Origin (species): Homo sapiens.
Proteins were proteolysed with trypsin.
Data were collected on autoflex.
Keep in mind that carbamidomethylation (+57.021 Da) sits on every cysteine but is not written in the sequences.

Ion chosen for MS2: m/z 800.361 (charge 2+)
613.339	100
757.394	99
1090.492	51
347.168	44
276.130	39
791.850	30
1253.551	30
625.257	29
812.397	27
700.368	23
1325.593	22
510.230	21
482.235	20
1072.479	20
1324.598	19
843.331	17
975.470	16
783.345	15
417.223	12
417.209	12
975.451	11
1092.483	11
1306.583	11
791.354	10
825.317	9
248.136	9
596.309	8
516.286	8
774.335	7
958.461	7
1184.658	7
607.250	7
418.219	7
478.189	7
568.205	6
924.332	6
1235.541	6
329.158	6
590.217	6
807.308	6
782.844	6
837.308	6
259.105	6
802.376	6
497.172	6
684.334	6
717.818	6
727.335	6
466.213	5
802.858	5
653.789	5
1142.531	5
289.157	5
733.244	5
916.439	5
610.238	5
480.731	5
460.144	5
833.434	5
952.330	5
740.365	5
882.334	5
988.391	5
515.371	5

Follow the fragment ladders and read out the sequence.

The precursor ion (m/z 800.361, charge 2+) has a neutral mass of 1598.707 Da.

y ions in order from the C-terminus, measured from water plus a proton (19.018):
y2 289.157: +270.139 = a gap that could be N + R
y3 417.223: +128.066 = Q
y4 516.286: +99.063 = V
y5 613.339: +97.053 = P
y6 700.368: +87.029 = S
y7 757.394: +57.026 = G
y? 975.470: +218.076 = a gap that could be A + M(+15.99), or M + S
y? 1090.492: +115.022 = D
y? 1253.551: +163.059 = Y
y? 1324.598: +71.047 = A
Interval from the last y ion to the full peptide (MH+): 275.12 = a gap that could be F + Q, or K + M(+15.99)

b ions: N-terminus first, starting mass one proton (1.007):
b2 276.130: +275.123 = a gap that could be F + Q, or K + M(+15.99)
b3 347.168: +71.038 = A
b4 510.230: +163.062 = Y
b5 625.257: +115.027 = D
b? 843.331: +218.074 = a gap that could be A + M(+15.99), or M + S

Sequence with mass gaps: {275.123}AYD{218.074}GSPVQ{270.139}.

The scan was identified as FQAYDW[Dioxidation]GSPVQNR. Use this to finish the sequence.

FQ accounts for the 275.123 gap (calc. 275.127).
W[Dioxidation] accounts for the 218.074 gap (calc. 218.069).
NR accounts for the 270.139 gap (calc. 270.144).
Its calculated mass is 1598.711 Da, and the precursor gives 1598.707.

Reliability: 90%
Labelled peaks: y5 = 613.339, y7 = 757.394, y9 = 1090.492, b3 = 347.168, b2 = 276.130, p-NH3++ = 791.850, y10 = 1253.551, b5 = 625.257, y6 = 700.368, y11 M+1 = 1325.593, b4 = 510.230, a4 = 482.235, y9-H2O = 1072.479, y11 = 1324.598, b6 = 843.331, y8 = 975.470, y3 = 417.223, y11-H2O = 1306.583, p-H2O++ = 791.354, b6-H2O = 825.317, a2 = 248.136, y5-NH3 = 596.309, y4 = 516.286, b5-H2O = 607.250, int. QAYD = 478.189, int. AYDW[Dioxidation] = 568.205, y10-H2O = 1235.541, b3-H2O = 329.158, b2-NH3 = 259.105, y12-H2O++ = 717.818, y11-H2O++ = 653.789, y2 = 289.157, y7-NH3 = 740.365, b7-H2O = 882.334